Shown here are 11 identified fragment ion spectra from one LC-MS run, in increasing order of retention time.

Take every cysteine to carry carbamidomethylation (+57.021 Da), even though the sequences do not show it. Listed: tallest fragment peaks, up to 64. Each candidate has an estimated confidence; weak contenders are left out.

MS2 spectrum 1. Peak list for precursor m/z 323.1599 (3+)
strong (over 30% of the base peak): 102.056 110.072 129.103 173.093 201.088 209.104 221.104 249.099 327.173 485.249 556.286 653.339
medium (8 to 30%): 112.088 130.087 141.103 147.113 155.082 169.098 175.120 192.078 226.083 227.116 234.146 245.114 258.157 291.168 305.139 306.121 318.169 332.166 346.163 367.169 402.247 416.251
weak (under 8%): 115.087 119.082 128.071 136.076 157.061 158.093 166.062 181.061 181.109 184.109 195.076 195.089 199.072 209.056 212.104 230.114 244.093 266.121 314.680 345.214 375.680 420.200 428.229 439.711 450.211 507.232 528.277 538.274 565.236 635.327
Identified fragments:
y1 +K 147.11
y2 +S 234.15
y3 +G 291.17
y4 +H 428.23
y5 +G 485.25
y6 +A 556.29
y7 +P 653.34
y7^2+ 327.17
b2 +AE 201.09
y1-18 129.10
y1-17 130.09
y6-18 538.27
y7-18 635.33
y7-18^2+ 318.17
y8-17^2+ 375.68
y9-18^2+ 439.71
a2 173.09
internal-PA-28 141.10
internal-PA 169.10
internal-NP-28 184.11
internal-GH 195.09
internal-NP 212.10
internal-EN-18 226.08
internal-EN 244.09
internal-PAGHG 420.20
internal-PAGHGS 507.23
imm(E) 102.06
imm(H) 110.07
Candidates, best first:
1. AENPAGHGSK (very strong)
Backbone bonds with an ion: 8 of 9; Taxon: Homo sapiens

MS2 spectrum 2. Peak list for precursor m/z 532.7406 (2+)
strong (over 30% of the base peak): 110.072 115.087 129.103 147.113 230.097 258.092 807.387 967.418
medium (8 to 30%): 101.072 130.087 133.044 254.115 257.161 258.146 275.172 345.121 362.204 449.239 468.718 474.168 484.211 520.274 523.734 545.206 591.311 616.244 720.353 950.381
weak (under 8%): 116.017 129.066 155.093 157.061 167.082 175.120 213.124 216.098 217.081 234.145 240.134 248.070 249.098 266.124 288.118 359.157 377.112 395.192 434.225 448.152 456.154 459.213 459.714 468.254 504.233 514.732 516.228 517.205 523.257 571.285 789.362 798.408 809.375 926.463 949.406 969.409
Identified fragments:
y1 +K 147.11
y2 +Q 275.17
y3 +S 362.20
y4 +S 449.24
y5 +A 520.27
y6 +A 591.31
y7 +E 720.35
y8 +S 807.39
y9 +C 967.42
y9^2+ 484.21
b2 +PC 258.09
b3 +S 345.12
b4 +E 474.17
b5 +A 545.21
b6 +A 616.24
y1-18 129.10
y1-17 130.09
y2-18 257.16
y2-17 258.15
y8-18^2+ 395.19
y9-18 949.41
y9-17 950.38
b4-18 456.15
a2 230.10
a5 517.21
parent-18^2+ 523.73
internal-SQ 216.10
internal-SE 217.08
internal-CS 248.07
internal-SEA 288.12
internal-SEAA 359.16
internal-CSE 377.11
internal-CSEA 448.15
imm(Q) 101.07
imm(C(cam)) 133.04
Candidates, best first:
1. PCSEAASSQK (very strong)
Backbone bonds with an ion: 9 of 9; Taxon: Homo sapiens

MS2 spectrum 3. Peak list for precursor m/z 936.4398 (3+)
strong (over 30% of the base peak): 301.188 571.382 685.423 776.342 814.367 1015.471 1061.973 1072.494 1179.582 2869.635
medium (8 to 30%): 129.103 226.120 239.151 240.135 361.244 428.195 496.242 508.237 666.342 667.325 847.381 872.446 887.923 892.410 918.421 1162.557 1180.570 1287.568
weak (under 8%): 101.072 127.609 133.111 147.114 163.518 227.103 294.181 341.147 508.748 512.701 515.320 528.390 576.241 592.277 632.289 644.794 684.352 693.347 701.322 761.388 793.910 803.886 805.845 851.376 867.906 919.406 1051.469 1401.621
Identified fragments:
y1 +K 147.11
y3 +PG 301.19
y6 +SDE 632.29
y8 +GS 776.34
y9 +A 847.38
y10 +A 918.42
y11 +P 1015.47
y11^2+ 508.24
y12 +G 1072.49
y14 +SQ 1287.57
y15 +N 1401.62
y15^2+ 701.32
y17^2+ +PE 814.37
y22^2+ 1061.97
b6 684.35
b11 1179.58
b15^2+ 803.89
b16^2+ +Q 867.91
y1-18 129.10
y17-17^2+ 805.85
b2-18 239.15
b2-17 240.14
b6-18 666.34
b6-17 667.33
b11-17 1162.56
b17-17^2+ 887.92
a1 101.07
internal-PQ 226.12
internal-PE 227.10
internal-PPV 294.18
internal-PEN 341.15
internal-PQMA 428.20
internal-PPVSD 496.24
Candidates, best first:
1. QKPQMAPPVSDPENSQGPAAGSSDEPGK as its M+1 isotope (strong)
Backbone bonds with an ion: 13 of 27; Taxon: Homo sapiens

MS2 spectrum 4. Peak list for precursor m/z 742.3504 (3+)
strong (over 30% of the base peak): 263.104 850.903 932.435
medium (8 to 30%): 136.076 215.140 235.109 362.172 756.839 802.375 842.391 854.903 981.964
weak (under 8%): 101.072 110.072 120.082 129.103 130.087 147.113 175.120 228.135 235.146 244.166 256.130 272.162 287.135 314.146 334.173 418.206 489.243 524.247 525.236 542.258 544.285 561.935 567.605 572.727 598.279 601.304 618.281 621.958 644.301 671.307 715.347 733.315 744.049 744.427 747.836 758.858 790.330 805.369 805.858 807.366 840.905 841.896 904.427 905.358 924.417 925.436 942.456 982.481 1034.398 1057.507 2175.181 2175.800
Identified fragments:
y1 +R 175.12
y6 544.29
y7 +G 601.30
y8 +N 715.35
y9 +S 802.38
y12 +PSA 1057.51
y16^2+ 758.86
y18^2+ +PS 850.90
y19^2+ +Y 932.44
y19^3+ 621.96
y20^2+ +V 981.96
b2 +DF 263.10
b3 +V 362.17
b4 +Y 525.24
y18-18^2+ 841.90
y18-17^2+ 842.39
a2 235.11
a3 334.17
internal-PSA 256.13
internal-PSSTRD 644.30
imm(F) 120.08
imm(Y) 136.08
Candidates, best first:
1. DFVYPSSTRDPSASNGGGSPAR (strong)
Backbone bonds with an ion: 10 of 21; Taxon: Homo sapiens

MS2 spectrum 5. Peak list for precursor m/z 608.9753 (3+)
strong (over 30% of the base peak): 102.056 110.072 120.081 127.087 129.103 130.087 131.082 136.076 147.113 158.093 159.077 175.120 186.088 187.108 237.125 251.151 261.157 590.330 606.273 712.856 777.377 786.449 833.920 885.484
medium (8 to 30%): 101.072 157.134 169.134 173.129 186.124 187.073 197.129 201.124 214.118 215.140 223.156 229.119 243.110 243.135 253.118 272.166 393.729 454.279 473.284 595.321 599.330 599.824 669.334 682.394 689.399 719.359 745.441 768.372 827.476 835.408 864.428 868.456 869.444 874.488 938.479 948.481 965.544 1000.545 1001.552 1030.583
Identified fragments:
y1 +K 147.11
y2 +N 261.16
y2^2+ 131.08
y5 +SEE 606.27
y6 +L 719.36
y11^2+ 669.33
y12^2+ +S 712.86
y13^2+ +E 777.38
y14^2+ +L 833.92
y15^2+ +A 869.44
b2 +SA 159.08
b8 864.43
y1-18 129.10
y1-17 130.09
y13-18^2+ 768.37
imm(E) 102.06
imm(Y) 136.08
Candidates, best first:
1. SALESGRYELLSEENK (very strong)
Backbone bonds with an ion: 10 of 15; Taxon: Homo sapiens

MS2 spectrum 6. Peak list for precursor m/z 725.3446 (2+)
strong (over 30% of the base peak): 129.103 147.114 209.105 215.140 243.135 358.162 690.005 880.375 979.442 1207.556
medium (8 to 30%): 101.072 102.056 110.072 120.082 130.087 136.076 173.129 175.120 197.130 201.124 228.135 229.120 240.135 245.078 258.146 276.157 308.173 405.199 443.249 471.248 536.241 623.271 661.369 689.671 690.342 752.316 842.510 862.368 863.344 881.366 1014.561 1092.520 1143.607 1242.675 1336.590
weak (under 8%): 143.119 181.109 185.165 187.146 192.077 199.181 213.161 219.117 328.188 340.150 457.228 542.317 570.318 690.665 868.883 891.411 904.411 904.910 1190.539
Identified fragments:
y1 +K 147.11
y2 +E 276.16
y3 +E 405.20
y4 +M 536.24
y5 +S 623.27
y6 +E 752.32
y7 +Q 880.38
y8 +V 979.44
y9 +L 1092.52
y10 +D 1207.56
y11 +E 1336.59
b2 +LE 243.14
b3 +D 358.16
b4 +L 471.25
b5 +V 570.32
y1-18 129.10
y1-17 130.09
y2-18 258.15
y7-18 862.37
y7-17 863.34
y10-17 1190.54
b3-18 340.15
a2 215.14
a4 443.25
a5 542.32
internal-LV-28 185.17
internal-DL-28 201.12
internal-LV 213.16
internal-VQ 228.14
internal-DL 229.12
internal-ED 245.08
internal-DLV 328.19
internal-EDLV 457.23
imm(Q) 101.07
imm(E) 102.06
Candidates, best first:
1. LEDLVQESMEEK (very strong)
Backbone bonds with an ion: 11 of 11; Taxon: Homo sapiens

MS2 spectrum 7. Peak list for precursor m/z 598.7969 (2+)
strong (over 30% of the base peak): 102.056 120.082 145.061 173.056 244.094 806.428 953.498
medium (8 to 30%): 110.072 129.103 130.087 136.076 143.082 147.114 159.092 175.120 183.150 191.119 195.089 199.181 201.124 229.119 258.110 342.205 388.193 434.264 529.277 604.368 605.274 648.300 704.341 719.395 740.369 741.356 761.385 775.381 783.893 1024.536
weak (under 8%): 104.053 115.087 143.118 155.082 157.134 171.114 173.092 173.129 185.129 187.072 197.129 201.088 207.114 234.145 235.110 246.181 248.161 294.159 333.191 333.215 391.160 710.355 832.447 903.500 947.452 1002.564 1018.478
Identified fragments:
y1 +K 147.11
y2 +V 246.18
y3 +S 333.22
y4 +T 434.26
y6 +GI 604.37
y7 +D 719.40
y8 +S 806.43
y9 +F 953.50
y10 +A 1024.54
b1 +(carb)-E 173.06
b2 +A 244.09
b3 +F 391.16
y1-18 129.10
y1-17 130.09
a1 145.06
internal-GI-28 143.12
internal-GI 171.11
internal-FS-28 207.11
internal-FS 235.11
imm(E) 102.06
imm(F) 120.08
Candidates, best first:
1. (carb)-EAFSDGITSVK (very strong)
Backbone bonds with an ion: 9 of 10; Taxon: Homo sapiens

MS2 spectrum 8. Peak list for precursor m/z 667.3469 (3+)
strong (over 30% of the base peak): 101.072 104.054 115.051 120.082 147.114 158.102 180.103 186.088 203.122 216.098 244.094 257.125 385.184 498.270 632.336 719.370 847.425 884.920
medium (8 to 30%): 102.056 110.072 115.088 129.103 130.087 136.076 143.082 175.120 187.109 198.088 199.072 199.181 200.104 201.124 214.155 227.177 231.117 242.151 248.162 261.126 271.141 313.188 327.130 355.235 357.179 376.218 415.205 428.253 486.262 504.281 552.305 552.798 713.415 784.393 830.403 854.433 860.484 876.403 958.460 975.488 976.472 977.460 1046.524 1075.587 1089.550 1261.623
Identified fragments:
y1 +K 147.11
y2 +T 248.16
y3 +Q 376.22
y4 +Q 504.28
y6 +GA 632.34
y7 +S 719.37
y8 +Q 847.43
y9 +Q 975.49
y10 +A 1046.52
y12 +SQ 1261.62
b1 +(carb)-A 115.05
b2 +A 186.09
b3 +A 257.13
b4 +Q 385.18
b5 +L 498.27
y1-18 129.10
y1-17 130.09
y3-17^2+ 180.10
y8-17 830.40
y9-17 958.46
internal-AA-28 115.09
internal-AA 143.08
internal-QS-18 198.09
internal-LL-28 199.18
internal-AQ 200.10
internal-QL-28 214.16
internal-QS 216.10
internal-LL 227.18
internal-QL 242.15
internal-AAQ 271.14
internal-AQL 313.19
internal-QLL 355.24
imm(Q) 101.07
Candidates, best first:
1. (carb)-AAAQLLQSQAQQSGAQQTK (very strong)
Backbone bonds with an ion: 15 of 18; Taxon: Homo sapiens

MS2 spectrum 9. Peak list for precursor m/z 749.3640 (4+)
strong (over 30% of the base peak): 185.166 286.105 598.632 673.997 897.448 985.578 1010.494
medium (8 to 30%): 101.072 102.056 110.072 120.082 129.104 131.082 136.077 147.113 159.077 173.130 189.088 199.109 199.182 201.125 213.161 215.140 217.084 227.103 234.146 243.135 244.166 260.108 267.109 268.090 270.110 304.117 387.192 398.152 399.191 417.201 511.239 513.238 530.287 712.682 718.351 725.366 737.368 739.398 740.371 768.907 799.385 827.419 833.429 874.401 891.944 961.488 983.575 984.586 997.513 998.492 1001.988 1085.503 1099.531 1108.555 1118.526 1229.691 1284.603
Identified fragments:
y1 +K 147.11
y2 +S 234.15
y14^2+ 768.91
y16^2+ +PC 897.45
y16^3+ 598.63
y18^2+ +PE 1010.49
y18^3+ 674.00
y20^2+ +TD 1118.53
b2 +DT 217.08
b3 +S 304.12
b4 +L 417.20
b5 +L 530.29
y1-18 129.10
y18-17^2+ 1001.99
b3-18 286.11
b4-18 399.19
a2 189.09
internal-AS-28 131.08
internal-AS 159.08
internal-SL-28 173.13
internal-PE-28 199.11
internal-SL 201.13
internal-PE 227.10
internal-QM 260.11
imm(Q) 101.07
imm(E) 102.06
imm(H) 110.07
Candidates, best first:
1. DTSLLASATDPEPCSSPHRPQMVSPVSK (strong)
Backbone bonds with an ion: 10 of 27; Taxon: Homo sapiens

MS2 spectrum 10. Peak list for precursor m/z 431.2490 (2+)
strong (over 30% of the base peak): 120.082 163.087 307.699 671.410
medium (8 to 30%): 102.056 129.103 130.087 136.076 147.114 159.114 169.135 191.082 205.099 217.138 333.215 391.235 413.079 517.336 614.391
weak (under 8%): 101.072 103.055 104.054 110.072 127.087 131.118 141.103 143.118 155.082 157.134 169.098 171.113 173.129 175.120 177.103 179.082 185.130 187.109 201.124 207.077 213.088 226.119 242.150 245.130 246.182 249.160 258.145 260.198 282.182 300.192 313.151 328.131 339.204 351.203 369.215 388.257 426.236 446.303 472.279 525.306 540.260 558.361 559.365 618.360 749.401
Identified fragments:
y1 +K 147.11
y2 +V 246.18
y3 +S 333.22
y4 +L 446.30
y5 +A 517.34
y6 +P 614.39
y6^2+ 307.70
y7 +G 671.41
b1 +(carb)-F 191.08
y1-18 129.10
y1-17 130.09
a1 163.09
internal-GP-28 127.09
internal-PA-28 141.10
internal-GP 155.08
internal-AL-28 157.13
internal-SV-28 159.11
internal-PA 169.10
internal-LS-28 173.13
internal-AL 185.13
internal-SV 187.11
internal-LS 201.12
internal-GPA 226.12
internal-PAL 282.18
internal-LSV 300.19
internal-GPAL 339.20
internal-PALS 369.22
imm(F) 120.08
Candidates, best first:
1. (carb)-FGPALSVK (very strong)
Backbone bonds with an ion: 7 of 7

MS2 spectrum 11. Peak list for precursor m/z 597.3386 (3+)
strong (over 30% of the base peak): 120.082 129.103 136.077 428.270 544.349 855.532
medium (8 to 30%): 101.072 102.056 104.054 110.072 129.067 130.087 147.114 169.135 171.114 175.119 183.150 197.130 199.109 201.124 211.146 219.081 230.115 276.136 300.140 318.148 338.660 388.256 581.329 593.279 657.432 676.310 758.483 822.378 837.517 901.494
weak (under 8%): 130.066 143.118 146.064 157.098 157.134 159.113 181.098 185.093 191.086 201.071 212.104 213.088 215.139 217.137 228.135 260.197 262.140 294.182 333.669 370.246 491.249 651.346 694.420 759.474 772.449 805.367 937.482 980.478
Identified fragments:
y1 +K 147.11
y2 +L 260.20
y4 +GA 388.26
y6 +GV 544.35
y7 +L 657.43
y8 +T 758.48
y9 +P 855.53
y9^2+ 428.27
b2 +MS 219.08
b3 +V 318.15
b5 +FQ 593.28
b7 +TQ 822.38
y1-18 129.10
y1-17 130.09
y4-18 370.25
y9-18 837.52
b2-18 201.07
b3-18 300.14
b6-18 676.31
b7-17 805.37
a2 191.09
internal-GA 129.07
internal-LG-28 143.12
internal-GV 157.10
internal-LG 171.11
internal-PT-18 181.10
internal-LP-28 183.15
internal-TL-18 197.13
internal-PT 199.11
internal-LP 211.15
internal-QT-18 212.10
internal-TL 215.14
internal-VGA 228.14
internal-QT 230.12
internal-FQ 276.14
imm(Q) 101.07
imm(M) 104.05
imm(F) 120.08
Candidates, best first:
1. MSVFQTQLPTLGVGALK (very strong)
Backbone bonds with an ion: 11 of 16; Taxon: Homo sapiens

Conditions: The specimen is from Homo sapiens. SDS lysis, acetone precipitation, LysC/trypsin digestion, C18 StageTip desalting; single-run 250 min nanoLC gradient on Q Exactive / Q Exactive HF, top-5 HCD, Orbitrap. Experimental condition: material: cell line; strain: TYKNU. Digest: trypsin. Fragmentation | HCD.